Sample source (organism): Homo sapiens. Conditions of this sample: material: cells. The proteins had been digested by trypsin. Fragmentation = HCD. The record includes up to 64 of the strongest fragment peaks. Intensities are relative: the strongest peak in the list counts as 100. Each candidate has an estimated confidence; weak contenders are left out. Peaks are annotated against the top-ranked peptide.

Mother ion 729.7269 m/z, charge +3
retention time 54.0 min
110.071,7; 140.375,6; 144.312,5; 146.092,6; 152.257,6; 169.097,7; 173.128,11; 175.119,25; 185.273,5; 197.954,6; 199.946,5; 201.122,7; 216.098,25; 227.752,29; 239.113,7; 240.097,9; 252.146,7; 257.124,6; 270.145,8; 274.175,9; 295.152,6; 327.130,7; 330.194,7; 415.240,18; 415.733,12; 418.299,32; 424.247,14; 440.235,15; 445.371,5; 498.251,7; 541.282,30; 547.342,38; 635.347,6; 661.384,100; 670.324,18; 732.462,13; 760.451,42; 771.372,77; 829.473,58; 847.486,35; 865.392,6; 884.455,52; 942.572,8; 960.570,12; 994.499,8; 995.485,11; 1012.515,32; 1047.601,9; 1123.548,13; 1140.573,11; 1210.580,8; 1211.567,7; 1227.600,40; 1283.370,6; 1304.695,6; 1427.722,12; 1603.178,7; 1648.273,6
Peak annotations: 661.384 [b_3+], 771.372 [y_6+], 829.473 [b_5-H2O+], 884.455 [y_7+], 760.451 [b_4+], 1227.600 [y_10+], 547.342 [b_2+], 847.486 [b_5+], 1012.515 [y_8+], 418.299 [b_1+], 541.282 [y_4+], 216.098 [int. SQ], 175.119 [y_1+], 670.324 [y_5+], 440.235 [y_3+], 1123.548 [y_9-NH3+], 960.570 [b_6+], 1427.722 [y_12+], 173.128 [int. SL-CO], 1140.573 [y_9+], 995.485 [y_8-NH3+], 1047.601 [b_7+], 1210.580 [y_10-NH3+], 994.499 [y_8-H2O+], 498.251 [y_8-NH3++], 201.122 [int. SL], 110.071 [imm. H], 257.124 [int. QQ], 295.152 [y_2-NH3+]
Shortlist:
1. [TMTpro]-LENVSLSQQLTETQHR (very high)
Mods: a TMTpro tag on the N-terminus
Chemical formula: C86[13C]7H156N26[15N]2O32
Calculated mass: 2186.1616 Da
Precursor mass error: -1.2 ppm
Share of listed intensity explained: 76%
Bond coverage: 14 of 15
Protein: Golgin subfamily A member 3 (GOLGA3, Q08378)
Organism: Homo sapiens
Residues whose order the peaks leave open: Q14-H15